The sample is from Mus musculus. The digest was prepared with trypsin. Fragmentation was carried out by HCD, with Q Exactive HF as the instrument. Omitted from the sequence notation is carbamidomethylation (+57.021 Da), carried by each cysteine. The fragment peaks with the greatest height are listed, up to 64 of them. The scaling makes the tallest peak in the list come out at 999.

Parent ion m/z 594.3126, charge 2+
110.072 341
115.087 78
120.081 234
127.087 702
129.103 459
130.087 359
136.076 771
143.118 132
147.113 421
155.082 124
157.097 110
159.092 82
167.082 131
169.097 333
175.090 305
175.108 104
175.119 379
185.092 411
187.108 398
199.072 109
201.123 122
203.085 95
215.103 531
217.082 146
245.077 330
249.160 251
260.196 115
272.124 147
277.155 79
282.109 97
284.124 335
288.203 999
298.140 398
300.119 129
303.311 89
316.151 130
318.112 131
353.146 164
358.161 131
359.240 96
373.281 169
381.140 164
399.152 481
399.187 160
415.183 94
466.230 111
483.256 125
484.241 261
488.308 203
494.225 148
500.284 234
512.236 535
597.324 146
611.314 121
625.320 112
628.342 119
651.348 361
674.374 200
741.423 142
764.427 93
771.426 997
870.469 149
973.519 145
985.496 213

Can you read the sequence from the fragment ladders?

In neutral form, the 2+ precursor at m/z 594.3126 has a mass of 1186.611 Da.

Start at 19.018 (water plus a proton) and follow the y series from the C-terminus:
y1 147.113: +128.095 = K
y2 260.196: +113.083 = L/I
y3 373.281: +113.085 = L/I
y4 488.308: +115.027 = D
y 674.374: +186.066 = a gap, perhaps W, or A + D, or E + G
y 771.426: +97.052 = P
y 973.519: +202.093 = a gap, perhaps A + M, or T + T
The gap from the last y ion to the whole peptide (MH+) is 214.10, which corresponds to a gap, perhaps D + V

b ions, from the N-terminus, starting at a proton (1.007):
b2 215.103: +214.096 = a gap, perhaps D + V
b3 316.151: +101.048 = T

Across the two ladders, b 316.151 to the complement of y 771.426: 101.05 = T

The steps fix [214.096]TTP[186.066]DLLK, where a mass stands for residues that they leave open. L is written for L/I.

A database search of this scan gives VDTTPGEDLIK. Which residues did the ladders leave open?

VD weighs 214.095, for the gap of 214.096.
GE weighs 186.064, for the gap of 186.066.
Calculated mass 1186.608 Da; observed 1186.611 Da.

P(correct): 0.99
Peak labels:
147.113 y1
260.196 y2
373.281 y3
488.308 y4
674.374 y6
771.426 y7
973.519 y9
215.103 b2
316.151 b3
129.103 y1-18
130.087 y1-17
298.140 b3-18
399.187 b4-18
187.108 a2
284.124 internal PGE
358.161 internal EDL
399.152 internal PGED
415.183 internal DTTP
512.236 internal PGEDL
625.320 internal PGEDLI